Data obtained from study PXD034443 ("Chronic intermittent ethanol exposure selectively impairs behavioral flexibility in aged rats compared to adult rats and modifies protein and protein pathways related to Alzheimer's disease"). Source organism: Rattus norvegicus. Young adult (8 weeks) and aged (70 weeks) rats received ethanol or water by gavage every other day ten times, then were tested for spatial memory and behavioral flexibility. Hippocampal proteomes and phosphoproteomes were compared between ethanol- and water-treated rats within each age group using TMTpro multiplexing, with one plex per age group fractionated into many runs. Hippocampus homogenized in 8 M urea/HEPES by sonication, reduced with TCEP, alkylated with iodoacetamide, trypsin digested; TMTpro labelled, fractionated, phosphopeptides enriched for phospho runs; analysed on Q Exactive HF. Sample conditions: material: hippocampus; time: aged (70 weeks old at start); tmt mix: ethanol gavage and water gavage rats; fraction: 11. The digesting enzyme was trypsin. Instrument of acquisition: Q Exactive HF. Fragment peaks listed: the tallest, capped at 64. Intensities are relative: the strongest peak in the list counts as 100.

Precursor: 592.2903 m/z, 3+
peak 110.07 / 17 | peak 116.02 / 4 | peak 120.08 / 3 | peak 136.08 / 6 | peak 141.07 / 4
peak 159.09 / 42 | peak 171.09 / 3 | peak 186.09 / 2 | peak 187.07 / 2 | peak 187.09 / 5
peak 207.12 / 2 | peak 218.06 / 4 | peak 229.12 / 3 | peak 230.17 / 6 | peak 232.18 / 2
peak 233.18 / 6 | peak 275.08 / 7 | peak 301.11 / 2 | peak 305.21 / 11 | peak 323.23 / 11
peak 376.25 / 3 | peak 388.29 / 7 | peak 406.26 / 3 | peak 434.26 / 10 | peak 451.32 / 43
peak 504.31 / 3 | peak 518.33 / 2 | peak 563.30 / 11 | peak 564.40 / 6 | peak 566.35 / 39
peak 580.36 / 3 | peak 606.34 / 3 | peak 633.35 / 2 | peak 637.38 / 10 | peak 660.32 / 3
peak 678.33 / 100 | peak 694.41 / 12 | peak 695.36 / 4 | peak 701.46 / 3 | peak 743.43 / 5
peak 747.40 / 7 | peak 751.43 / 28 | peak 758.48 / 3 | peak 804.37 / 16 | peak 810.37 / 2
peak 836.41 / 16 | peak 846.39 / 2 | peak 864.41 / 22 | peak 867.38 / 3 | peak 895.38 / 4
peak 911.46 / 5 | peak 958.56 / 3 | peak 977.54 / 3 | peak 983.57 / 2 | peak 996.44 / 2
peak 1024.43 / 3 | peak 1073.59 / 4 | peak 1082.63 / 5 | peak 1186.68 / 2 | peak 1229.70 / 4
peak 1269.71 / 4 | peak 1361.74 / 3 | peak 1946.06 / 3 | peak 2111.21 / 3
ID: (+304.21)-EEDWC(+57.02)GGADK(+304.21) 0.99
Modified residues: a TMTpro tag on the N-terminus, carbamidomethylation on C5 and a TMTpro tag on K10; Mass error: +0.1 ppm; From protein: Triple functional domain protein (Trio, F1M0Z1); Position in protein: 1037-1046; Neutral mass: 1773.849 Da; Order not fixed by the main ion series: none
Peak assignments: 159.09 -> W immonium, 186.09 -> int GGA, 187.07 -> int AD, 218.06 -> int C(+57.02)G, 275.08 -> int C(+57.02)GG, 301.11 -> int GGAD, 305.21 -> intact tag, 406.26 -> a1, 434.26 -> b1, 451.32 -> y1, 563.30 -> b2, 566.35 -> y2, 637.38 -> y3, 660.32 -> b3-H2O, 678.33 -> b3, 694.41 -> y4, 751.43 -> y5, 836.41 -> a4, 846.39 -> b4-H2O, 864.41 -> b4, 911.46 -> y6, 996.44 -> a5, 1024.43 -> b5